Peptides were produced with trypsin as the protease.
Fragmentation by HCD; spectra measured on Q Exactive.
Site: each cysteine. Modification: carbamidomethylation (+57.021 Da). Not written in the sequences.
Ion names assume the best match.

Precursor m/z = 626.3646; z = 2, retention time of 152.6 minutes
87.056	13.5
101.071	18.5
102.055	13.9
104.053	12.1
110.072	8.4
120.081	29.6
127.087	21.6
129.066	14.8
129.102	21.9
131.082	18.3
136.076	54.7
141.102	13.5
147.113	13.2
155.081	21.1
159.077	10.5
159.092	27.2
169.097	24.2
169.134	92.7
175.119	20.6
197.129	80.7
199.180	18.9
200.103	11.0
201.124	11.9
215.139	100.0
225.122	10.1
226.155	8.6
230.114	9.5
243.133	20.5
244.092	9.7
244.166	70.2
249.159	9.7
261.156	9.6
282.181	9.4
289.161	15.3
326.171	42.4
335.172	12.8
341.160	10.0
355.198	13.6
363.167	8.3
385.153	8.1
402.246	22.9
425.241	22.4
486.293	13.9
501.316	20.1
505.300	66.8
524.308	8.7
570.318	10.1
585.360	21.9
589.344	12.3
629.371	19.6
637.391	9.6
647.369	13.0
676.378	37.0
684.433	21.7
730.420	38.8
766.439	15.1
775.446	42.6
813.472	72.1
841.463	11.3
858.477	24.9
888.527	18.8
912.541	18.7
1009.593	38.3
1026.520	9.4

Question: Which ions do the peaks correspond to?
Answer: [(102.055, "a1"), (129.102, "y1-H2O"), (147.113, "y1"), (215.139, "a2"), (225.122, "b2-H2O"), (226.155, "y2-H2O"), (243.133, "b2"), (244.166, "y2"), (326.171, "int(PVE)"), (355.198, "y3-H2O"), (425.241, "int(PVEV)"), (486.293, "y4"), (505.300, "y9++"), (524.308, "int(PVEVV)"), (585.360, "y5"), (637.391, "int(PVEVVL)"), (684.433, "y6"), (766.439, "b7"), (813.472, "y7"), (912.541, "y8"), (1009.593, "y9")]

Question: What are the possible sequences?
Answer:
1) EIPVEVVLEPK | 99%
Further peaks fit a co-eluting peptide: SANEGFMPAIQTQVLNR (3+), giving b2 159.077, y1 175.119, y2 289.161, y3 402.246, y4 501.316, y5 629.371, y6 730.420, y7 858.477